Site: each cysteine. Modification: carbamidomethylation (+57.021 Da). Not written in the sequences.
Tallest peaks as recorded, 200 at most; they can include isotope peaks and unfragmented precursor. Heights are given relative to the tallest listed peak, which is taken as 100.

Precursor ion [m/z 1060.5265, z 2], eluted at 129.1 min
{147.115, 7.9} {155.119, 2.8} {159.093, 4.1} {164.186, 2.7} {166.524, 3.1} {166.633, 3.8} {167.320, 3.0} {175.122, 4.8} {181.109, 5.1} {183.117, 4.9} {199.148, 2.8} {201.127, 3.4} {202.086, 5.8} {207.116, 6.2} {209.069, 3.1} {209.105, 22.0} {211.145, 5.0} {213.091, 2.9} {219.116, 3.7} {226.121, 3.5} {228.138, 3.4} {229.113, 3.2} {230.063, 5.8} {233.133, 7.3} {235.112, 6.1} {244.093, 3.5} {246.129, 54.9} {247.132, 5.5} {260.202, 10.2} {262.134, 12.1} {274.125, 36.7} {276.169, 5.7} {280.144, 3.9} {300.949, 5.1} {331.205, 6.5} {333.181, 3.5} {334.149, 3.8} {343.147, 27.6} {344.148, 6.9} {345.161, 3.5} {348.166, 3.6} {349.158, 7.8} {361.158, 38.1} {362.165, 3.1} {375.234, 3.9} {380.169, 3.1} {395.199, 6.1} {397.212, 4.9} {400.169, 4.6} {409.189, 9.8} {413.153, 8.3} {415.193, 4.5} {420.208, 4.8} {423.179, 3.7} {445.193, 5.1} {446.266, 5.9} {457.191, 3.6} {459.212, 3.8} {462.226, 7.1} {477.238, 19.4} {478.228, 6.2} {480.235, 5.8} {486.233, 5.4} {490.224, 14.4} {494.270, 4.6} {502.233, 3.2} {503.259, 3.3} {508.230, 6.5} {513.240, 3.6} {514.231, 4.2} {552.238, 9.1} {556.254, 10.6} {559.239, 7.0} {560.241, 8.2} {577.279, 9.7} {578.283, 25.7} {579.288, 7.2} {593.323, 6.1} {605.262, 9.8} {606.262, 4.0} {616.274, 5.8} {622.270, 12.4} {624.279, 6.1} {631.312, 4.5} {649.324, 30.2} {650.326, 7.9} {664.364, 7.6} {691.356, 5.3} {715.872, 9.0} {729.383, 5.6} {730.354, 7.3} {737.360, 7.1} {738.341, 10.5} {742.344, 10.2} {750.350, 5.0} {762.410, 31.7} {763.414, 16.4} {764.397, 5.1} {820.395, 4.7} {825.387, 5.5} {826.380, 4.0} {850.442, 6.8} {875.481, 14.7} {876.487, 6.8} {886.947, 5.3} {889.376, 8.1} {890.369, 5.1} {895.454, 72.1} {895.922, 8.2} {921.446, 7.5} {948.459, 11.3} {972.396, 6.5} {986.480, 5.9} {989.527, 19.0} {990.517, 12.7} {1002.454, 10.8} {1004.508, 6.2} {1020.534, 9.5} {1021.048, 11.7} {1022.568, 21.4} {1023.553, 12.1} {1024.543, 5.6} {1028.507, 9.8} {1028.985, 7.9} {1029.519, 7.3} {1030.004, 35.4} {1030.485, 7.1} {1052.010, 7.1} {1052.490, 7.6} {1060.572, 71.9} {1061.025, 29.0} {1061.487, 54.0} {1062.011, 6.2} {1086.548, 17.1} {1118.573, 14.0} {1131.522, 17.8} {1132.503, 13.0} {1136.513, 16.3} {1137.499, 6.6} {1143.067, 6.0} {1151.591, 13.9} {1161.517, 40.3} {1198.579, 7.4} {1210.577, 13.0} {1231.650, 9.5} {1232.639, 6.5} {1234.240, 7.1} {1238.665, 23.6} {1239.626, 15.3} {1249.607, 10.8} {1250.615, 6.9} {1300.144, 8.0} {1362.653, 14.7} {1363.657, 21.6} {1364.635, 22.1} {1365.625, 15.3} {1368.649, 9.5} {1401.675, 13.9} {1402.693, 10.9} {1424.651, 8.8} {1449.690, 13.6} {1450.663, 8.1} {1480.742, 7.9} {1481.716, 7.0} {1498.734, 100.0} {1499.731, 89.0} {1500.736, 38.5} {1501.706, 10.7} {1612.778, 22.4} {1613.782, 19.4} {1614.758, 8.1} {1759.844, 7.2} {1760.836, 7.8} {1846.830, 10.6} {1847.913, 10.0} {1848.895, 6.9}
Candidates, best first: {"CLSFNPYSEFILATGSADK": "strong"}
Modifications: only the fixed ones; Theoretical neutral mass: 2118.9932 Da; Share of listed intensity explained: 36%; Cleavages seen: 15 of 18; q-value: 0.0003; Specificity: one end was not made by the enzyme
What each peak is:
* 147.12 = y(1)
* 333.18 = y(3)
* 420.21 = y(4)
* 477.24 = y(5)
* 578.28 = y(6)
* 649.32 = y(7)
* 762.41 = y(8)
* 875.48 = y(9)
* 1022.57 = y(10)
* 1151.59 = y(11)
* 1401.68 = y(13)
* 1498.73 = y(14)
* 1612.78 = y(15)
* 1759.84 = y(16)
* 274.13 = b(2)
* 361.16 = b(3)
* 508.23 = b(4)
* 622.27 = b(5)
* 631.31 = y(7)-H2O
* 1480.74 = y(14)-H2O
* 1481.72 = y(14)-NH3
* 343.15 = b(3)-H2O
* 490.22 = b(4)-H2O
* 246.13 = a(2)
* 480.24 = a(4)
* 1052.01 = prec-NH3++
* 737.36 = internal PYSEFI
* 247.13 = a(2) 13C
* 344.15 = b(3)-H2O 13C
* 579.29 = y(6) 13C
* 650.33 = y(7) 13C
* 763.41 = y(8) 13C
* 876.49 = y(9) 13C
* 1499.73 = y(14) 13C
* 1500.74 = y(14) 13C2
* 1613.78 = y(15) 13C
* 1760.84 = y(16) 13C

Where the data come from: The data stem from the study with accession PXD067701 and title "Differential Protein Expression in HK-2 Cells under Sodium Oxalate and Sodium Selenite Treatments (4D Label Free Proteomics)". Species of origin: Homo sapiens. Sample conditions: strain: HK-2; material: cells; treatment: sodium oxalate. Enzyme used for proteolysis: trypsin. Setup: Q Exactive, HCD.